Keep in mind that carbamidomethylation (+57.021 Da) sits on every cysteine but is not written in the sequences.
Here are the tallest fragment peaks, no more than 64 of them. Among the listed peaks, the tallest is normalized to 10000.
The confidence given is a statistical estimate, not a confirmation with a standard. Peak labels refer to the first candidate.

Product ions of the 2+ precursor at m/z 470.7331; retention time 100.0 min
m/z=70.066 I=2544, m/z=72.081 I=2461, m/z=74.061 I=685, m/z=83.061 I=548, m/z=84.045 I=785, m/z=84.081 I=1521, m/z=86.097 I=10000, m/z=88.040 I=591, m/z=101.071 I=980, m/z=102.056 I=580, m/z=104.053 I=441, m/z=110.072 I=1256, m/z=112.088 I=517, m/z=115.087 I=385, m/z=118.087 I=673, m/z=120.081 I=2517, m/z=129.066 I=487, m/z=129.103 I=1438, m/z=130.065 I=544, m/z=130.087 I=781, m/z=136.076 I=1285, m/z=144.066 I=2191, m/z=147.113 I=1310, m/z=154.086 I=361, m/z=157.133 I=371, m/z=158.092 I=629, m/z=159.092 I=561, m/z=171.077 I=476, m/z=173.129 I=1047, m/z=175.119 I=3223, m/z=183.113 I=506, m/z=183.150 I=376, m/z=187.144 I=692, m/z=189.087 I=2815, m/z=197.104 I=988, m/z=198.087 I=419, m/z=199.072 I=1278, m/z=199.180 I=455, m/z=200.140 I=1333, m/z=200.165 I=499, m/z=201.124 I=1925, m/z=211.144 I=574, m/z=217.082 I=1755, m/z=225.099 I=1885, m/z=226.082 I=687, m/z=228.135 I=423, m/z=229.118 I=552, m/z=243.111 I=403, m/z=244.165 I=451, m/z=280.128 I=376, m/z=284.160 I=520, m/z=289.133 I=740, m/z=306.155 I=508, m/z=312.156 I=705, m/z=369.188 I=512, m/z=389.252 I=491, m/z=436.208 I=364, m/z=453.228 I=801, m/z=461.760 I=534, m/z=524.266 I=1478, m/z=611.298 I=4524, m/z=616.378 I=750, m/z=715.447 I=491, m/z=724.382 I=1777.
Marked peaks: 175.12 -> y(1) +R, 453.23 -> y(3) +FM, 524.27 -> y(4) +A, 611.30 -> y(5) +S, 724.38 -> y(6) +L, 217.08 -> b(2) +DT, 158.09 -> y(1)-NH3, 289.13 -> y(2)-NH3, 199.07 -> b(2)-H2O, 312.16 -> b(3)-H2O, 88.04 -> a(1), 189.09 -> a(2), 173.13 -> int LS-CO, 183.11 -> int LS-H2O, 201.12 -> int LS, 74.06 -> imm. T, 86.10 -> imm. L/I, 104.05 -> imm. M, 112.09 -> imm. R-NH3, 120.08 -> imm. F
Possible sequences: {"DTLSAFMR": "secure, 99%"}
Precursor error: +3.4 ppm | Matched intensity: 51% | Bond coverage: 5 of 7 | Protein match: U5 small nuclear ribonucleoprotein 200 kDa helicase (snrp-200, Q9U2G0) | Protein positions: 739-746 | Observed mass: 939.452 Da

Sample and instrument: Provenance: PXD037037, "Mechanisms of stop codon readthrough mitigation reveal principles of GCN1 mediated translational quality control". Organisms in this study: Caenorhabditis elegans and Homo sapiens. Digestion of the proteins employed trypsin. Instrument and fragmentation method: Q Exactive HF, HCD.